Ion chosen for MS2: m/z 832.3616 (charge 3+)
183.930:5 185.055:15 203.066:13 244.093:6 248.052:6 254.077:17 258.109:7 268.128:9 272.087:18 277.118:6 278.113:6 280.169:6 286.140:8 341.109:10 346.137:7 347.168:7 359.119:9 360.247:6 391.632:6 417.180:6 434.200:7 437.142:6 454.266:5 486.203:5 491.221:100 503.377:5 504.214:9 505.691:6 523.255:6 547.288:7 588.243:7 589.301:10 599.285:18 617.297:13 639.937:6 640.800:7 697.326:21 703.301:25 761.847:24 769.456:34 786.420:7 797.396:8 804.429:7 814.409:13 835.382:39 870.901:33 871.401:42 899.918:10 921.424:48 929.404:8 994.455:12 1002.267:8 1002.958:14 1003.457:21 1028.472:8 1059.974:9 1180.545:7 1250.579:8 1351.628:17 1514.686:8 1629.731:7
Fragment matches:
- 347.168: y3
- 434.200: y4
- 491.221: y5
- 703.301: y7
- 523.255: y10(2+)
- 697.326: y13(2+)
- 761.847: y14(2+)
- 835.382: y15(2+)
- 870.901: y16(2+)
- 921.424: y17(2+)
- 1002.958: y18(2+)
- 1059.974: y19(2+)
- 203.066: b2
- 588.243: y6-18
- 929.404: y9-17
- 1028.472: y10-17
- 185.055: b2-18
- 272.087: b3-18
- 359.119: b4-18
- 244.093: int EN
- 277.118: int FE
- 278.113: int NY
- 871.401: y16(2+) isotope
- 1003.457: y18(2+) isotope
Plausible peptides:
1. DSSSNYTAFENAYVSRPN[Deamidated]GSGDR 0.98
Modifications: deamidation on N18
Molecular formula: C103H151N31O42
Calculated mass: 2494.0633 Da
Precursor mass error: -0.1 ppm
Intensity explained: 60%
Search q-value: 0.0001
Protein: Helicase HerA central domain-containing protein (CT1915, Q8KB74)
Residues: 473-495
Protein's organism: Chlorobaculum tepidum
Order not fixed by the main ion series: D1-S2, N11-Y13, V14-R16, P17-N18, G21-R23

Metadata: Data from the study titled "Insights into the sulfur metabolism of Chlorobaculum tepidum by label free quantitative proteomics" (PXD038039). The material is from Chlorobaculum tepidum TLS. Sample conditions: material: whole cell lysate; time: 20 hours post incubation. Enzyme used for proteolysis: trypsin. Fragmentation type: HCD.